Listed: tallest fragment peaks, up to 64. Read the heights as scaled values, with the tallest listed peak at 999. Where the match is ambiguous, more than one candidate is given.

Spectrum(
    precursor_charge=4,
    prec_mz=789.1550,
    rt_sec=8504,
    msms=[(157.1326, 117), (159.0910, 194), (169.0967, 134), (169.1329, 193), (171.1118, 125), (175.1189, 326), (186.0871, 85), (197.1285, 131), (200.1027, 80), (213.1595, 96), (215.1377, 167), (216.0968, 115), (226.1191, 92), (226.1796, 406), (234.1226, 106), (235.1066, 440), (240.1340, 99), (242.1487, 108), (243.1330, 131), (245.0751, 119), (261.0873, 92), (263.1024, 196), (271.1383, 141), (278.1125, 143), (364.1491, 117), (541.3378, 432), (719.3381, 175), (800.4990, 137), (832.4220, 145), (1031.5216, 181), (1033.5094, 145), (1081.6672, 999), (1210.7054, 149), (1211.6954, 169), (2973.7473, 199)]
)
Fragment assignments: 175.1189 (y1 +R); 800.4990 (y7); 1081.6672 (y10 +PAL); 541.3378 (y10(2+)); 1210.7054 (y11 +E); 243.1330 (b2 +LE); 215.1377 (a2); 271.1383 (internal GNV)
Rank 1: LEDQGIEGLGNVYYNFMEPALIEAALKR
Confidence in the match: 60%
Neutral mass: 3152.591 Da

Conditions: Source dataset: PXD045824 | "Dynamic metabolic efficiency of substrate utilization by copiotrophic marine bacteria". The study's record names Alteromonas macleodii and Ruegeria pomeroyi DSS-3. Sample details: strain: DSS-3; material: cells; medium: acetate. Digest: trypsin. Instrument used: Orbitrap Fusion.